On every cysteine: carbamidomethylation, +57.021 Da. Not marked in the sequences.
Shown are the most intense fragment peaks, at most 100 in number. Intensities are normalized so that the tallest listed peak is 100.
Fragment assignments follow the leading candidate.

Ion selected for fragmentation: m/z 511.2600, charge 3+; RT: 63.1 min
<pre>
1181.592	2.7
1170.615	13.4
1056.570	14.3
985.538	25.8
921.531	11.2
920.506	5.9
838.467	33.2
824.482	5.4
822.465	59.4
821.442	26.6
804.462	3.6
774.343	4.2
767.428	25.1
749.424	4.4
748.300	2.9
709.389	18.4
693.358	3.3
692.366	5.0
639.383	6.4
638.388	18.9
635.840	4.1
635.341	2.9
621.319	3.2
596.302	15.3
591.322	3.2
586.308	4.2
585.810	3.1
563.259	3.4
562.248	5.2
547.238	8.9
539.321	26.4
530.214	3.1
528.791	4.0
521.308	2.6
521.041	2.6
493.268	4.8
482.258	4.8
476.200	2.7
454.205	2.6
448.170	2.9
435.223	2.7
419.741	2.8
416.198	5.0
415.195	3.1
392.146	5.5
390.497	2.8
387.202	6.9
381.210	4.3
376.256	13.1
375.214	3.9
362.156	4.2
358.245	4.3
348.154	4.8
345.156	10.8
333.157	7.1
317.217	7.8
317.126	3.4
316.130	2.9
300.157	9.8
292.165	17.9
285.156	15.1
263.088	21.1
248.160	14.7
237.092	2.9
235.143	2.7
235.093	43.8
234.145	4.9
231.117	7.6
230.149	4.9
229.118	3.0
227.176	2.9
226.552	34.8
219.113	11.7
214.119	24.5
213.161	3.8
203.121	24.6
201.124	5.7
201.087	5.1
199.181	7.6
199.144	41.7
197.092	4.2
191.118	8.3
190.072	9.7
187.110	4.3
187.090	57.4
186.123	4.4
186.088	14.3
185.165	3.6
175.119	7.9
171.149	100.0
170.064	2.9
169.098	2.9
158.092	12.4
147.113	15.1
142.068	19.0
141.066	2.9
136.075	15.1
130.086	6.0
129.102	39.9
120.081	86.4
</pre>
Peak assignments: 120.081 = imm(F) | 129.102 = y1-H2O | 130.086 = y1-NH3 | 136.075 = imm(Y) | 147.113 = y1 | 230.149 = y2-H2O | 235.093 = a2 | 248.160 = y2 | 263.088 = b2 | 285.156 = int. VNA | 300.157 = int. AEV | 333.157 = int. NAF | 345.156 = int. MVN | 348.154 = int. FAE | 358.245 = y3-H2O | 362.156 = b3 | 375.214 = y6-H2O++ | 376.256 = y3 | 416.198 = int. MVNA | 419.741 = y7++ | 476.200 = b4 | 493.268 = y8++ | 521.308 = y4-H2O | 528.791 = y9++ | 530.214 = b5-NH3 | 539.321 = y4 | 547.238 = b5 | 585.810 = y10++ | 586.308 = y10++ M+1 | 635.341 = y11++ | 635.840 = y11++ M+1 | 638.388 = y5 | 749.424 = y6-H2O | 767.428 = y6 | 821.442 = y7-NH3 | 838.467 = y7 | 985.538 = y8 | 1056.570 = y9 | 1170.615 = y10
Candidate sequences: {"MMVNAFAEVYKTK": 0.99}
Mods: none
Formula: C69H110N16O19S2
Theoretical neutral mass: 1530.7575 Da
Error: +0.5 ppm
Protein: Glutamate dehydrogenase (CBS1_04315, A0ABX5QRC7)
Species: Fervidobacterium changbaicum
Measured neutral mass: 1530.758 Da
Residues the ladder does not order: none
Probably mixed in: VVLLNTFSK, 2+, precursor 510.81. Ions: 199.144 = b2 | 234.145 = y2 | 381.210 = y3 | 482.258 = y4 | 596.302 = y5 | 709.389 = y6

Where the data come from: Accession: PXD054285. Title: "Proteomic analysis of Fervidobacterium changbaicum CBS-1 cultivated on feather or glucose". Sample origin: Fervidobacterium changbaicum. Comparative shotgun proteomics of the thermophilic bacterium Fervidobacterium changbaicum CBS-1 grown anaerobically on chicken feather or glucose as sole carbon source. Cellular proteome and exoproteome were analysed to find enzymes involved in feather keratin degradation. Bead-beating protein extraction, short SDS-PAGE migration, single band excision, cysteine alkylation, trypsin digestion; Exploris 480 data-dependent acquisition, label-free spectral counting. Conditions of this sample: strain: CBS-1; genome: CP026721. enzyme=trypsin. Mass spectrometer: Orbitrap Exploris 480.